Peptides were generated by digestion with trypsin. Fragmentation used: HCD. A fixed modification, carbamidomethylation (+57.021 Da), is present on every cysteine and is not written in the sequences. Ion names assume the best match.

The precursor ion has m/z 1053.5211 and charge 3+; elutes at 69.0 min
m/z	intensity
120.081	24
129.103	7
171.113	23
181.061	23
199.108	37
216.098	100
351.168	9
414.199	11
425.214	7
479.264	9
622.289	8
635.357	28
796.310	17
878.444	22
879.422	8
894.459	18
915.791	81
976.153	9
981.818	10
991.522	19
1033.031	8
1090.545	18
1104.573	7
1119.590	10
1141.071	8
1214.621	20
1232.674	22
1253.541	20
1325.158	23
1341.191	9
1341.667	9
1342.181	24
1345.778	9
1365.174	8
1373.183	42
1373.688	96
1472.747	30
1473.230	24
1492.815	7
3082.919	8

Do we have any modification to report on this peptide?
Affirmative: oxidation on M26.

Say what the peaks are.
b2 = 216.10, y24^2+ iso1 = 1373.69, y24^2+ = 1373.18, PT internal = 199.11, y6 = 635.36, imm. F = 120.08, PT-CO internal = 171.11, y11 = 1232.67, y8 = 878.44, y21^2+ = 1214.62, y9 = 991.52, y19^2+ = 1090.55, b4 = 414.20, y26^3+ = 981.82, y10 = 1119.59, y4 = 479.26, y12 = 1345.78, y18^2+ = 1033.03, y20^2+ = 1141.07, y13 = 1492.82, y1-H2O = 129.10

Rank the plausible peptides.
SQPTPGYFTDDQTLDFLLQIQDGVGM[Oxidation]KK, very high, 99%